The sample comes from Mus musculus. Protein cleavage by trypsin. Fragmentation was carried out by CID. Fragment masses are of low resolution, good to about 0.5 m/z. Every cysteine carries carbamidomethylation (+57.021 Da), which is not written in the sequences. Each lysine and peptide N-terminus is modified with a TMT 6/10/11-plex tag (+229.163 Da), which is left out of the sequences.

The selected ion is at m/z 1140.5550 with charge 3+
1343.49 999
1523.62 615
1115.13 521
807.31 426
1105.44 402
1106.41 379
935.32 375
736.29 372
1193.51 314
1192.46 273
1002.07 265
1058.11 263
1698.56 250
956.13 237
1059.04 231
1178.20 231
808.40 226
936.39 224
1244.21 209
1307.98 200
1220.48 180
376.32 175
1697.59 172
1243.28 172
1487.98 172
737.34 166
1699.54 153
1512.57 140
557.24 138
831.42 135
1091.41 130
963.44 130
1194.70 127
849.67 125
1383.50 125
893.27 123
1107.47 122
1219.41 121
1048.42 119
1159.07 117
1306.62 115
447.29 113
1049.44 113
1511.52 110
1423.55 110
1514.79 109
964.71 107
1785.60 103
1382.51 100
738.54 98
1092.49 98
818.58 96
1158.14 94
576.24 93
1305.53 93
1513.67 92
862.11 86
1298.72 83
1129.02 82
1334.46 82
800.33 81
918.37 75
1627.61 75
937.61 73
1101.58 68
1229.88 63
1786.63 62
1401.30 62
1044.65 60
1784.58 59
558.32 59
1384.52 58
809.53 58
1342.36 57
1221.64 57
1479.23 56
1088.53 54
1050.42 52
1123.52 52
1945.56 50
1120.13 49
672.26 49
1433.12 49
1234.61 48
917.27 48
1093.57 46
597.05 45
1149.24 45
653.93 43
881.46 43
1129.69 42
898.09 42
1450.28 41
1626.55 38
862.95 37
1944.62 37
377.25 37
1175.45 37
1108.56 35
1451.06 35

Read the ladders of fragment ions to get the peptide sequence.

For precursor m/z 1140.5550 and charge 3+: neutral mass 3418.643 Da.

y series (read from the C-terminus; start 19.018, water plus a proton):
y2 447.29: +428.27 = a gap that fits A + K(+229.16) (order open)
y3 576.24: +128.95 = E
y4 736.29: +160.05 = C(+57.02)
y5 807.31: +71.02 = A
y6 935.32: +128.01 = Q
y7 1048.42: +113.10 = L/I
y8 1105.44: +57.02 = G
y9 1192.46: +87.02 = S
y10 1305.53: +113.07 = L/I
Between the last y ion and the whole peptide (MH+): 2114.12 = a gap, not read here

b ions: N-terminus first, starting mass one proton (1.007):
b(n) 557.24: +556.23 = a gap, not read here
b(n) 672.26: +115.02 = D
b(n) 800.33: +128.07 = Q
b(n) 963.44: +163.11 = Y
b(n) 1091.41: +127.97 = Q
b(n) 1219.41: +128.00 = Q
b(n) 1382.51: +163.10 = Y
b(n) 1511.52: +129.01 = E
b(n) 1626.55: +115.03 = D
b(n) 1697.59: +71.04 = A
b(n) 1784.58: +86.99 = S
b(n) 1944.62: +160.04 = C(+57.02)

Given the precursor mass, the b ion at 1944.62 and the y ion at 1305.53 break bonds that are 170.51 apart: a gap that fits A + V, or G + L/I (order open)

From these steps alone: [556.23]DQYQQYEDASC[170.51]LSGLQACE[428.27]. Any L could be I.

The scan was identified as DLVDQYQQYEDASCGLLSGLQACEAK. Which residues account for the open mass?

556.23: [+229.1629]-DLV, 556.342 by calculation
170.51: GL, 170.106 by calculation
428.27: AK[+229.1629], 428.295 by calculation
The peptide's calculated mass is 3418.643 Da.

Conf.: almost certain, 99%
Fragment ions:
mz,ion
447.29,y_2
557.24,b_3
558.32,b_3 M+1
576.24,y_3
672.26,b_4
736.29,y_4
737.34,y_4 M+1
800.33,b_5
807.31,y_5
808.40,y_5 M+1
818.58,y_13²⁺
862.11,y_14²⁺
893.27,b_13²⁺
917.27,y_6-H2O
918.37,y_6-NH3
935.32,y_6
936.39,y_6 M+1
963.44,b_6
1048.42,y_7
1058.11,b_16²⁺
1091.41,b_7
1092.49,b_7 M+1
1105.44,y_8
1158.14,b_18²⁺
1175.45,y_9-NH3
1192.46,y_9
1219.41,b_8
1220.48,y_20-NH3²⁺ or y_20-H2O²⁺
1243.28,b_20²⁺
1305.53,y_10
1382.51,b_9
1423.55,y_23-NH3²⁺ or y_23-H2O²⁺
1511.52,b_10
1626.55,b_11
1697.59,b_12
1784.58,b_13
1944.62,b_14
1945.56,b_14 M+1